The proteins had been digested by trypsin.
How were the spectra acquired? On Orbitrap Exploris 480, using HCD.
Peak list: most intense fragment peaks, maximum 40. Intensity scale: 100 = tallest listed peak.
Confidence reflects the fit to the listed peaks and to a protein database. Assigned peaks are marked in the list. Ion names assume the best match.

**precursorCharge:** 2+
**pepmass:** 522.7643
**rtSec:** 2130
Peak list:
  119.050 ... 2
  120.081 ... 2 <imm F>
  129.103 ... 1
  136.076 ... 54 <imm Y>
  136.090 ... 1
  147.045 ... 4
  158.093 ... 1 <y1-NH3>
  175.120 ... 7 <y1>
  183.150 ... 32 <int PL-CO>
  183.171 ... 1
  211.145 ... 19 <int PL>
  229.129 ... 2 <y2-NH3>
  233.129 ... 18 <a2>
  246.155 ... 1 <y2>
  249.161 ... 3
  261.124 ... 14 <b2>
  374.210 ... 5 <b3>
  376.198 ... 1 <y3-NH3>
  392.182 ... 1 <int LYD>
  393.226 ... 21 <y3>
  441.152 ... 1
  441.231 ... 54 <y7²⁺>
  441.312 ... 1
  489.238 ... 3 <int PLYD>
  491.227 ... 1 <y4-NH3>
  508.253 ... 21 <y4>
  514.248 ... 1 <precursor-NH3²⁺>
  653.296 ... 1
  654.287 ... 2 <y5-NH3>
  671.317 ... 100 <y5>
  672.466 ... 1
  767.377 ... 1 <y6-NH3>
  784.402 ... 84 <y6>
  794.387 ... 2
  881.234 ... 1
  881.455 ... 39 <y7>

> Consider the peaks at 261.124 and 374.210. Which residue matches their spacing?
Observed 113.086, residue mass 113.084, matched to leucine or isoleucine (L/I).

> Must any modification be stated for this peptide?
No modification to report.

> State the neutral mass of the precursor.
With 1.00728 as the proton mass, (m/z − 1.00728) × 2 = 1043.514 Da.

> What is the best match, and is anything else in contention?
YPLYDFAR - 0.99

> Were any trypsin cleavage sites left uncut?
It has none.

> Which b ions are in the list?
b2 and b3.

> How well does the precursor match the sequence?
+6.1 ppm, based on a calculated m/z of 522.7611.

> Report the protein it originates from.
ABC transporter substrate-binding protein (GFC01_12765, A0A6N7ISS7, Desulfofundulus thermobenzoicus), residues 42 to 49 (shared; other genes: 1).